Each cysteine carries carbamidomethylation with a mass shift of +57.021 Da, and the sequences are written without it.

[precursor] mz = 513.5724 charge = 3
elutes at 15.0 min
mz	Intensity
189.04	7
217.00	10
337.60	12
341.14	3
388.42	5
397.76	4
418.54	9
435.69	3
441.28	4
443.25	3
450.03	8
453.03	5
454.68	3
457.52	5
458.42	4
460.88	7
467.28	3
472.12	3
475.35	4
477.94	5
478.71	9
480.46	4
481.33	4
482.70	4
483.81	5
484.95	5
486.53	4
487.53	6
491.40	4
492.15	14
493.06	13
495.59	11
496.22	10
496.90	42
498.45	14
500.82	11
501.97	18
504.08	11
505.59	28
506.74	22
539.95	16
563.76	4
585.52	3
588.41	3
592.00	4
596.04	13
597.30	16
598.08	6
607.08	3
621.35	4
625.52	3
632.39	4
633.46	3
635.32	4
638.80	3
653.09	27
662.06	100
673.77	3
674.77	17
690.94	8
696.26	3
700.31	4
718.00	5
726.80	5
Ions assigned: 388.42 = y_3, 632.39 = y_5, 539.95 = y_9²⁺, 597.30 = y_10²⁺, 662.06 = y_11²⁺, 217.00 = b_2, 189.04 = a_2
Best hit: SEEDMK(+43.01)GSEDLKK (0.70)
Observed mass: 1537.695 Da

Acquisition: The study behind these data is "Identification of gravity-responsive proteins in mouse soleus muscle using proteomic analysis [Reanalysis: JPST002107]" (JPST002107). This sample is of Mus musculus origin. The proteins were cleaved with trypsin. These are CID spectra acquired on LTQ Orbitrap Elite. The fragment scans are low resolution (about ±0.5 m/z).